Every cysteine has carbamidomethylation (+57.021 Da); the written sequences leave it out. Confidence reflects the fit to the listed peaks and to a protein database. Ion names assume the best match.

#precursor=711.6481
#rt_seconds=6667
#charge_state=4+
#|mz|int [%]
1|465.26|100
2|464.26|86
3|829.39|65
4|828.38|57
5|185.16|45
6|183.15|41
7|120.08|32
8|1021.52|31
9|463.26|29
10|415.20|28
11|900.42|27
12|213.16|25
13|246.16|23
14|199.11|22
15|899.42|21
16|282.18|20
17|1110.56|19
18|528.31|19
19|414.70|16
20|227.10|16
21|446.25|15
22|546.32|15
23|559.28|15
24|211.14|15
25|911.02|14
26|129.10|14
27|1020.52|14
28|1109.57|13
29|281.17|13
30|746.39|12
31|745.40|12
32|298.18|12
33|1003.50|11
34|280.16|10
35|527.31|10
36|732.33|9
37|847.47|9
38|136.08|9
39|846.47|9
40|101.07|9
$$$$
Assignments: 911.02 [y18++]; 213.16 [b2]; 129.10 [y1-H2O]; 185.16 [a2]; 101.07 [Q immonium]; 136.08 [Y immonium]
Candidates: {"LVPEGIEGQVPYKGPVSGVIHQLAGGLK at M+1": "less likely", "LVPEGIEGQ[Deamidated]VPYKGPVSGVIHQLAGGLK": "less likely"}
The 1 Da shift has two readings: isotope or deamidation.
Measured neutral mass: 2842.563 Da (M+1 peak)

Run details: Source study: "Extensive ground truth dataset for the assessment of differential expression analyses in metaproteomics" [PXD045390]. The protein sample was treated with trypsin for digestion. Acquisition: HCD on Orbitrap Exploris 480.